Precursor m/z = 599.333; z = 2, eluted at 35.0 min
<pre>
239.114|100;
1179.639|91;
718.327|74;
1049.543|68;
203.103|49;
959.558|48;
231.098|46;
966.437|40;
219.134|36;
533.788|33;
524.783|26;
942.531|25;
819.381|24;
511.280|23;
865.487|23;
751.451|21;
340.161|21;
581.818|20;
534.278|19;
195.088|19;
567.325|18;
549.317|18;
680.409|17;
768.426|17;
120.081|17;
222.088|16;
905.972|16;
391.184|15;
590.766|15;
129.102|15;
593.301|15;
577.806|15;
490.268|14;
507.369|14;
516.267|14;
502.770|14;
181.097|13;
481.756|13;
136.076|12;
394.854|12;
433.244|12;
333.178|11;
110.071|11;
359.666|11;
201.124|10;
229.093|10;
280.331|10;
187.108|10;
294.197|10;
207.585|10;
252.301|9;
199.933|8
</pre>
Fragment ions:
* 219.134 = y2
* 333.178 = y3
* 959.558 = y9
* 239.114 = b2
* 340.161 = b3
* 567.325 = b5
* 680.409 = b6
* 751.451 = b7
* 865.487 = b8
* 433.244 = b8 2+
* 490.268 = b9 2+
* 533.788 = b10 2+
* 201.124 = y2-H2O
* 942.531 = y9-NH3
* 549.317 = b5-H2O
* 481.756 = b9-NH3 2+
* 1049.543 = b10-NH3
* 524.783 = b10-H2O 2+
* 229.093 = int. NN
* 110.071 = imm. H
Putative IDs: {"THTKVLANNSL": 0.99}
Modifications: none
Calculated mass: 1196.6513 Da
Matched intensity: 44%
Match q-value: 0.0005
Protein: Signal recognition particle subunit SRP72 (SRP72, O76094)
Position in protein: 70-80
Precursor neutral mass: 1196.651 Da

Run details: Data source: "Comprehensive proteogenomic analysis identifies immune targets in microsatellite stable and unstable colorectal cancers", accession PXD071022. The sample is from Homo sapiens. The sample: material: primary tumor tissue (colon); clinical group: colorectal adenocarcinoma; extract: HLA class I peptides (W6/32 immunoprecipitation). The experiment did not involve protease digestion of the sample. Instrument for these spectra: Orbitrap Ascend.